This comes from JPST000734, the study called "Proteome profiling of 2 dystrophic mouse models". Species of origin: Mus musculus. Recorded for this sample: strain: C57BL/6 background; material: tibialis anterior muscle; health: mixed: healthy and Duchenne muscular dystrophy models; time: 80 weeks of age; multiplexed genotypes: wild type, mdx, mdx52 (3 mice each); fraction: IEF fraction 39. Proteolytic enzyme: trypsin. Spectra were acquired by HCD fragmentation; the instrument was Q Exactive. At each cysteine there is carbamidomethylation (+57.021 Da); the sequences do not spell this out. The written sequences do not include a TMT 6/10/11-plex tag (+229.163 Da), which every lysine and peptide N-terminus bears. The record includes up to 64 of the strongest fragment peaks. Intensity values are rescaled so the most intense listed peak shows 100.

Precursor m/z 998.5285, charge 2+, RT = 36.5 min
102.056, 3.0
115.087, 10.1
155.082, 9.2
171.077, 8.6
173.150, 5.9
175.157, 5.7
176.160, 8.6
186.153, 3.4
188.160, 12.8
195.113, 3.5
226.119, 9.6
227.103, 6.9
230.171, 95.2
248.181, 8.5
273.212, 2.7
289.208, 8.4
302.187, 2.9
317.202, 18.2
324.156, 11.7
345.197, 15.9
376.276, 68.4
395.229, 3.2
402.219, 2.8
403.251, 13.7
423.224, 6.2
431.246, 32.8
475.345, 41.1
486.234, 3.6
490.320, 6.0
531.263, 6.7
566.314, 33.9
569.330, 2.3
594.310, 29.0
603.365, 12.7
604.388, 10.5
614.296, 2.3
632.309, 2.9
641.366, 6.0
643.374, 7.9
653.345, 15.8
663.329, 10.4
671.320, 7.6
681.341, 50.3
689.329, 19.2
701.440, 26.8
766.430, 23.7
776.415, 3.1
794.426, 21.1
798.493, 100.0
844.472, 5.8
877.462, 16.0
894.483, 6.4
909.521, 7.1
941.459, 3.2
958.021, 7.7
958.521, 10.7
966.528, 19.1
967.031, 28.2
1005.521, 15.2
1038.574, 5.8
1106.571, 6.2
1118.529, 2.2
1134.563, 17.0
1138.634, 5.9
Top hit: SNYSIM(+15.99)QEPPEVK - 0.99
Chemical formula: C82[13C]8H144N18[15N]2O28S
Theoretical neutral mass: 1995.0389 Da
Explained intensity: 77%
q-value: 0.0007
Peak annotations: 376.276: y1, 475.345: y2, 604.388: y3, 701.440: y4, 798.493: y5, 317.202: b1, 431.246: b2, 594.310: b3, 681.341: b4, 794.426: b5, 941.459: b6, 909.521: y6-H2O, 1038.574: y7-NH3, 1138.634: y8-CH4SO, 663.329: b4-H2O, 776.415: b5-H2O, 877.462: b6-CH4SO, 1005.521: b7-CH4SO, 1134.563: b8-CH4SO, 289.208: a1, 403.251: a2, 566.314: a3, 653.345: a4, 766.430: a5, 966.528: parent-CH4SO^2+, 195.113: int PP, 227.103: int EP, 324.156: int EPP, 423.224: int PPEV, 102.056: imm. E, 230.171: intact tag, 967.031: parent-CH4SO^2+ M+1